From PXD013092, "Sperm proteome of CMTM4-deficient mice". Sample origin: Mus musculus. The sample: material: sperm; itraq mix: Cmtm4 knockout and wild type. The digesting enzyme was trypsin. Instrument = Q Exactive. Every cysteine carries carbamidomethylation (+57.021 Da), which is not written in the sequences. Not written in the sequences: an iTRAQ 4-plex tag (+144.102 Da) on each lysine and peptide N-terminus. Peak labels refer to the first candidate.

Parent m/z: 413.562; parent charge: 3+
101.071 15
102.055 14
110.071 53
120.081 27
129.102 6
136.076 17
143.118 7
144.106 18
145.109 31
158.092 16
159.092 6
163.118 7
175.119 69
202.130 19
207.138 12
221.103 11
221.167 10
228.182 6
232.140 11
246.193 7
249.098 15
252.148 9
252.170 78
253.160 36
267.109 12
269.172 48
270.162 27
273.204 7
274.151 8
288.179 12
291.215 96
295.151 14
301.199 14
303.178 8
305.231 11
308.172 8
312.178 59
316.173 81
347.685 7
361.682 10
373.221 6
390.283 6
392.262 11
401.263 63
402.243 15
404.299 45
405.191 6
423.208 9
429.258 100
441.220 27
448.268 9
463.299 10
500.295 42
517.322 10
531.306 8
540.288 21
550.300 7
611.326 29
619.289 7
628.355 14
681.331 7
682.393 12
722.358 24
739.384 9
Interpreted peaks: 429.26 [b3] | 316.17 [b2] | 175.12 [y1] | 401.26 [a3] | 312.18 [y2] | 110.07 [H immonium] | 500.30 [b4] | 145.11 [intact tag] | 611.33 [y5] | 441.22 [y3] | 722.36 [y6-NH3] | 540.29 [y4] | 202.13 [b1] | 158.09 [y1-NH3] | 101.07 [Q immonium] | 249.10 [int(EH-H2O)] | 102.06 [E immonium] | 295.15 [y2-NH3] | 628.36 [b5] | 267.11 [int(EH)] | 288.18 [a2] | 361.68 [y6-NH3^2] | 423.21 [y3-H2O] | 739.38 [y6]
Match: GNLAQAVEHR
Certainty: high
Not ruled out: none
PTMs: only the fixed ones
Theoretical neutral mass: 1237.6649 Da
Intensity explained: 53%
Source protein: Golgb1 protein (Golgb1, B2RWW2)
Position in protein: 2049-2058
Taxon: Mus musculus
Stretches of unproven order: none